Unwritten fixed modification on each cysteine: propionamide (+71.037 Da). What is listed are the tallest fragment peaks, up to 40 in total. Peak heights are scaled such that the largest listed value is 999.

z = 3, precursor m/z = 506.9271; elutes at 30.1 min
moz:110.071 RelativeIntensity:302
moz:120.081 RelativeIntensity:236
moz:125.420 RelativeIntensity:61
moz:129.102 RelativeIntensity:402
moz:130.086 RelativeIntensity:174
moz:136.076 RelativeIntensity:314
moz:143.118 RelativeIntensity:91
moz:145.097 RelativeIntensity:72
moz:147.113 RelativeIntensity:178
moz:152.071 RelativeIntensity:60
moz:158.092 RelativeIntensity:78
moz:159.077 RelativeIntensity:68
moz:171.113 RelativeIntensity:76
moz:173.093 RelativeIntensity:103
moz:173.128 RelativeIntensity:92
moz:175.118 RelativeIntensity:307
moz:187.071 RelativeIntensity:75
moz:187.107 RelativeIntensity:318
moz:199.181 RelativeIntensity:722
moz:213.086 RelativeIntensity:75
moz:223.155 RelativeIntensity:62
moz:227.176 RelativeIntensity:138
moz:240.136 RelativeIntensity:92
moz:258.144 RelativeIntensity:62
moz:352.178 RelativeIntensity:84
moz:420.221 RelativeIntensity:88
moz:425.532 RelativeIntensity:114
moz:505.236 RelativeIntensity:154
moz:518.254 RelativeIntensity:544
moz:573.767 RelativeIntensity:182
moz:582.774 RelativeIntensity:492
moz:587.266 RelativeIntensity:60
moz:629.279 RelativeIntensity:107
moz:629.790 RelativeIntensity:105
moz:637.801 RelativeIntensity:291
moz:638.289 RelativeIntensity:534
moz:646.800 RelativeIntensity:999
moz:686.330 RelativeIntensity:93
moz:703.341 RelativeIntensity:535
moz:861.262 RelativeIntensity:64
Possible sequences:
* LLQEGFQEENRR (prob. 90%)
Modifications: none
Molecular formula: C64H103N21O22
Calculated monoisotopic mass: 1517.7587 Da
Mass error: +0.5 ppm
Share of listed intensity explained: 62%
Backbone bonds with an ion: 5 of 11
Precursor neutral mass: 1517.759 Da
Stretches of unproven order: G5-Q7, E8-R11
Assignments: 120.081: imm. F, 158.092: y1-NH3, 159.077: int. EG-CO, 175.118: y1, 187.071: int. EG, 199.181: a2, 227.176: b2, 352.178: y5++, 518.254: y8++, 573.767: y9-H2O++, 582.774: y9++, 637.801: y10-H2O++, 638.289: y10-NH3++, 646.800: y10++, 686.330: y5-NH3, 703.341: y5

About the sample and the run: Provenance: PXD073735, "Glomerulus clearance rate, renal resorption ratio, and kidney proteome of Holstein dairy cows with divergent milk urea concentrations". Organism: Bos taurus. Recorded for this sample: strain: German Holstein; material: kidney cortex and medulla; medium: total mixed ration, 15% crude protein. The sample was digested using trypsin. Instrument = Q Exactive HF.